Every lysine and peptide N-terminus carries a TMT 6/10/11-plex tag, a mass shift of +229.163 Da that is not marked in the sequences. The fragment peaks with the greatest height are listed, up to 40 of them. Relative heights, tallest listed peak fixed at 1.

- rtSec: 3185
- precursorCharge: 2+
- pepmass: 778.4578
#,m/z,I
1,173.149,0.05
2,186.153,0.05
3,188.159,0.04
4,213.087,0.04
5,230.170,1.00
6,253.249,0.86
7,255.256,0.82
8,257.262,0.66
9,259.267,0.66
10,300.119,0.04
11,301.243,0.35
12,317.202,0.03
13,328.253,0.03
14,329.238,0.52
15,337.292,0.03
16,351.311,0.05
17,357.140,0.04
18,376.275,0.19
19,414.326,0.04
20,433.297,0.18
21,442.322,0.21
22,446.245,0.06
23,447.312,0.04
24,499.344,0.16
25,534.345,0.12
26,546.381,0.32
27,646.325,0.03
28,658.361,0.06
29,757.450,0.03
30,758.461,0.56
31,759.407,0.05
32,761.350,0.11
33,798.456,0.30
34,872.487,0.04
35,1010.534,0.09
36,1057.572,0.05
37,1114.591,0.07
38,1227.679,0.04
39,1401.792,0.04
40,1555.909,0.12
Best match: VLGPSDPDLGK
P(correct): 99%
Alternative assignments: none found
Species: Pisum sativum | Neutral mass: 1554.901 Da | Residues whose order the peaks leave open: P4-D6, P7-D8
Peak labels: 230.170 -> intact tag; 758.461 -> y5; 329.238 -> b1; 301.243 -> a1; 546.381 -> y3; 798.456 -> b6; 442.322 -> b2; 376.275 -> y1; 433.297 -> y2; 499.344 -> b3; 1555.909 -> precursor; 1010.534 -> b8; 1114.591 -> y9; 1057.572 -> y8; 357.140 -> internal GPSD; 1227.679 -> y10; 300.119 -> internal PSD; 414.326 -> a2

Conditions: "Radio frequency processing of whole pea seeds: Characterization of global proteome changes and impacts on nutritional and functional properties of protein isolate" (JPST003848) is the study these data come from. Origin (species): Lathyrus oleraceus subsp. oleraceus. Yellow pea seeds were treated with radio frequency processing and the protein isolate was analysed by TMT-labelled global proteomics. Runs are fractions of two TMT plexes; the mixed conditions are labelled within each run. Experimental condition: material: seed protein isolate. Proteins were subjected to digestion with trypsin. Instrument: Q Exactive.